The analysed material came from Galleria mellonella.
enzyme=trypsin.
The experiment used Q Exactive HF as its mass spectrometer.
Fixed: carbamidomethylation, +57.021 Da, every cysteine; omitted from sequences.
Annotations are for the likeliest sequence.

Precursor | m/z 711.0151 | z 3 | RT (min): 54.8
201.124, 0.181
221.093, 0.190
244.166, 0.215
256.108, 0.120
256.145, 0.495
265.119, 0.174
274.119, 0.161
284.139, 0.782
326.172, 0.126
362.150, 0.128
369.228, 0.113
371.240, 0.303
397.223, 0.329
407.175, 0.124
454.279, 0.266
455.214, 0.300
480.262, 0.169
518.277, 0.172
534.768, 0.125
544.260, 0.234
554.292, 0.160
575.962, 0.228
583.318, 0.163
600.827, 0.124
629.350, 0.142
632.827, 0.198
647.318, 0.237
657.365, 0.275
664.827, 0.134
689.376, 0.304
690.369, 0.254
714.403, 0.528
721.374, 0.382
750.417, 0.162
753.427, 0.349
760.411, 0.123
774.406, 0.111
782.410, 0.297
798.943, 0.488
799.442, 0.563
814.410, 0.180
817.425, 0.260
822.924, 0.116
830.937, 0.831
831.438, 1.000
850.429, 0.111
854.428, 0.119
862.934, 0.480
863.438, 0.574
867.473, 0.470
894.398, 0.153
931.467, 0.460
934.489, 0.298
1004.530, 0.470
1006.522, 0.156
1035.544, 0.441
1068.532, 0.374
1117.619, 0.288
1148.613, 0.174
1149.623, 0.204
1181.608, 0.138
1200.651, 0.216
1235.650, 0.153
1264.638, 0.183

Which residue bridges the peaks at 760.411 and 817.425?
Gap of 57.014 observed, consistent with residue mass 57.021 for glycine (G).

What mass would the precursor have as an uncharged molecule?
Computed: 2130.023 Da. Method: (m/z − 1.00728) × 3.

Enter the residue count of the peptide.
17 residues long.

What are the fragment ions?
371.24 (y3 +PVR), 518.28 (y4 +M(+15.99)), 647.32 (y5 +E), 760.41 (y6 +I), 817.43 (y7 +G), 931.47 (y8 +N), 1068.53 (y9 +H), 534.77 (y9²⁺), 1181.61 (y10 +L), 664.83 (y11²⁺ +M(+15.99)), 721.37 (y12²⁺ +L), 814.41 (y13²⁺ +W), 862.93 (y14²⁺ +P), 221.09 (b2 +GY), 407.18 (b3 +W), 454.28 (y4-CH4SO), 583.32 (y5-CH4SO), 753.43 (y7-CH4SO), 867.47 (y8-CH4SO), 1004.53 (y9-CH4SO), 1117.62 (y10-CH4SO), 632.83 (y11-CH4SO²⁺), 782.41 (y13-CH4SO²⁺), 830.94 (y14-CH4SO²⁺), 854.43 (y14-NH3²⁺), 397.22 (internal-PWL), 544.26 (internal-PWLM(+15.99)), 831.44 (y14-CH4SO²⁺+i), 863.44 (y14²⁺+i)

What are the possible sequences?
GYWPWLM(+15.99)LHNGIEM(+15.99)PVR (high, 99%)